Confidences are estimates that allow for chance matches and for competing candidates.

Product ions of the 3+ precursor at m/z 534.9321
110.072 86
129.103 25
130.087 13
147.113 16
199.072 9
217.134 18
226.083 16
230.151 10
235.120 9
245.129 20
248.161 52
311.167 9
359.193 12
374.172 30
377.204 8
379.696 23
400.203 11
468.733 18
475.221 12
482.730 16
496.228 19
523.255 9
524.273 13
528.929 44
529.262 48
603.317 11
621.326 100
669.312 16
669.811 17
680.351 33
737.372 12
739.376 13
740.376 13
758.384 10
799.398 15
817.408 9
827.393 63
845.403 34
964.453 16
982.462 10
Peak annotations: y1 147.113, y2 248.161, y3 377.204, y4 524.273, y5 621.326, y5^2 311.167, y6 758.384, y6^2 379.696, y12^2 680.351, y13^2 737.372, b8 845.403, b9 982.462, y1-H2O 129.103, y1-NH3 130.087, y2-H2O 230.151, y3-H2O 359.193, y5-H2O 603.317, y6-H2O 740.376, b2-H2O 226.083, b5-H2O 496.228, b8-H2O 827.393, b9-H2O 964.453, b9-H2O^2 482.730, b12-H2O^2 669.312, a8 817.408, prec-H2O^3 528.929, prec-NH3^3 529.262, PF-CO internal 217.134, PH internal 235.120, PF internal 245.129, PFE internal 374.172, PFET internal 475.221, imm H 110.072, b12-H2O^2+i 669.811
Proposed sequence: ENGGRPPHHPFETK, 99%
PTMs: none | Elemental formula: C70H103N23O21 | Theoretical neutral mass: 1601.7699 Da | Intensity explained: 92% | Bonds covered: 8 of 13 | Protein match: Sclerostin (SOST, Q9BQB4) | Protein's organism: Homo sapiens | Order not shown by the fragments: G3-H8

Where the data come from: The sample analysed here came from Homo sapiens. The spectra were recorded with HCD fragmentation.